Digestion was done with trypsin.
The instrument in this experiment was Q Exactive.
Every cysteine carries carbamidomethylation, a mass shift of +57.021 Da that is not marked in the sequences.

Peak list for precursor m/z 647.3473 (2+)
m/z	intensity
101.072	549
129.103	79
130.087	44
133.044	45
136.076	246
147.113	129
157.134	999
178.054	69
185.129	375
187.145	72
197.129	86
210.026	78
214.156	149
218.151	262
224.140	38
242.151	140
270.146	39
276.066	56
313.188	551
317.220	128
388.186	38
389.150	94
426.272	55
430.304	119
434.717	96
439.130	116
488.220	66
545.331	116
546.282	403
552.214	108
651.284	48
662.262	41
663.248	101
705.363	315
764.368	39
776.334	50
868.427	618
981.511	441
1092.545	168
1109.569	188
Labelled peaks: y1 at 147.113, y2 at 218.151, y3 at 317.220, y4 at 430.304, y5 at 545.331, y6 at 705.363, y7 at 868.427, y7^2 at 434.717, y8 at 981.511, y9 at 1109.569, b2 at 185.129, b3 at 313.188, b4 at 426.272, y1-H2O at 129.103, y1-NH3 at 130.087, y9-NH3 at 1092.545, y9-H2O^2 at 546.282, a2 at 157.134, int. IQ-CO at 214.156, int. IQ at 242.151, int. CD at 276.066, int. CDL at 389.150, int. YCD at 439.130, int. CDLV at 488.220, int. LYCD at 552.214, immonium Q at 101.072, immonium C(cam) at 133.044, immonium Y at 136.076
Peptide: AIQLYCDLVAK [99%]
Modifications: only the fixed ones | Formula: C58H96N14O17S | Theoretical neutral mass: 1292.6799 Da | Precursor error: +0.1 ppm | Share of listed intensity explained: 90% | Cleavages seen: 9 of 10 | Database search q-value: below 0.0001 | Neutral mass: 1292.680 Da | Residues whose order the peaks leave open: A1-I2